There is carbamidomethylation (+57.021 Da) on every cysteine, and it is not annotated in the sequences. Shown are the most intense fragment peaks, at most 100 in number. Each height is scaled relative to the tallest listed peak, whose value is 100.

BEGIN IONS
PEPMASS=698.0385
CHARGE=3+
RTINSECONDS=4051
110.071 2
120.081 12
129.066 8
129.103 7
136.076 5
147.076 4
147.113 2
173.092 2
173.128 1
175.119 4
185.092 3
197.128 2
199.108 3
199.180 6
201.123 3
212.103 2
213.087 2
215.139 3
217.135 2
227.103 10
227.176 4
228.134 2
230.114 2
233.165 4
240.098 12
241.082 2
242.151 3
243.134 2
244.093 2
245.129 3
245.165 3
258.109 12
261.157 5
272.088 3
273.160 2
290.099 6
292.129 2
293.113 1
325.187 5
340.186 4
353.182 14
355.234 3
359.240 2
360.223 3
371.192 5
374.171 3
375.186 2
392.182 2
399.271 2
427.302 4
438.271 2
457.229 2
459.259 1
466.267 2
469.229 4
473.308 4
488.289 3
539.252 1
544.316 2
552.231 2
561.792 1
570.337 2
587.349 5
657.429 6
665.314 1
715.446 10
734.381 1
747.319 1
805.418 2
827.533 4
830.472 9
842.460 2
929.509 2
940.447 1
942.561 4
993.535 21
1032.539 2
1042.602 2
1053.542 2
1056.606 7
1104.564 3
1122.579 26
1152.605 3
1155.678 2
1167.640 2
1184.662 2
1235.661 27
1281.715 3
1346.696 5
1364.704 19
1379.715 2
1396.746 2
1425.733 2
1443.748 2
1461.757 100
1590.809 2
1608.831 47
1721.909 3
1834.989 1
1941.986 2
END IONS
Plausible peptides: {"EQLIFPEIEYDKVEAIR": "almost certain, 99%"}
Elemental formula: C96H150N22O30; Theoretical neutral mass: 2091.0888 Da; Precursor error: +2.3 ppm; Order not shown by the fragments: E1-Q2, V13-E14, A15-I16
What each peak is: y1 = 175.12 | y3 = 359.24 | y5 = 587.35 | y6 = 715.45 | y7 = 830.47 | y8 = 993.54 | y9 = 1122.58 | y9^2+ = 561.79 | y10 = 1235.66 | y11 = 1364.70 | y12 = 1461.76 | y13 = 1608.83 | y14 = 1721.91 | y15 = 1834.99 | b2 = 258.11 | b3 = 371.19 | y9-H2O = 1104.56 | y11-H2O = 1346.70 | y12-H2O = 1443.75 | y13-H2O = 1590.81 | b2-H2O = 240.10 | b2-NH3 = 241.08 | b3-H2O = 353.18 | b4-H2O = 466.27 | a2 = 230.11 | PE-CO internal = 199.11 | LI-CO internal = 199.18 | EI-CO internal = 215.14 | FP-CO internal = 217.14 | PE internal = 227.10 | LI internal = 227.18 | IF-CO internal = 233.17 | QL internal = 242.15 | EI internal = 243.13 | FP internal = 245.13 | IF internal = 261.16 | EY internal = 293.11 | PEI internal = 340.19 | QLI internal = 355.23 | FPE internal = 374.17 | PEIE internal = 469.23 | PEIEYD internal = 747.32 | imm(F) = 120.08 | imm(Y) = 136.08

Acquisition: Proteins were cut into peptides with trypsin. Mass spectrometer used: Orbitrap Exploris 480.